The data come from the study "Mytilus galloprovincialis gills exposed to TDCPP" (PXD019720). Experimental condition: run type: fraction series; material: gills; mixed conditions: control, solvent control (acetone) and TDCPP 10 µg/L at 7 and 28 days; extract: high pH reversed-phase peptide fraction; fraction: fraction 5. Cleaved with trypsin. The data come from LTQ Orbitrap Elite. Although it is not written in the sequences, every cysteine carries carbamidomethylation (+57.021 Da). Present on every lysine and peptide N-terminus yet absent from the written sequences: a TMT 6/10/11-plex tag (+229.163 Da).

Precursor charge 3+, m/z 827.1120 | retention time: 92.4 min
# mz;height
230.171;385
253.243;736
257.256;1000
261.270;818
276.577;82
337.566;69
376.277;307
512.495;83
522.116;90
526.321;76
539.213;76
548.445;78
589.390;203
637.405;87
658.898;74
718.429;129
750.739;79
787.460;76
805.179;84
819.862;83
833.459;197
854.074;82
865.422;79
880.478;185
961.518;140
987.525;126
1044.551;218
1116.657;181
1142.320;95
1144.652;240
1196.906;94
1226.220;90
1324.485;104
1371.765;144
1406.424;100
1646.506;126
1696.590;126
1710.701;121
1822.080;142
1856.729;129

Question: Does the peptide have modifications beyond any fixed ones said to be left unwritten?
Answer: Yes. Reportable: oxidation on M9.

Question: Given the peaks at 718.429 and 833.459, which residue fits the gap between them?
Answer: The step is 115.030; aspartate (D) has residue mass 115.027 and matches it.

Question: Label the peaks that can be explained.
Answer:
whole tag 230.17
y1 376.28
y3 589.39
y4 718.43
y5 833.46
y6 961.52
y7-CH4SO 1044.55
a6 1116.66
b6 1144.65

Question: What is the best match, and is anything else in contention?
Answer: GKWGQEVQM(ox)QDENVK
Confidence in the match: 99%

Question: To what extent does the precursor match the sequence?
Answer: m/z (calc) = 827.1121; error = -0.2 ppm.

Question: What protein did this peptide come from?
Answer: Galectin (MGAL_10B009328, A0A8B6G7F6), residues 94 to 108.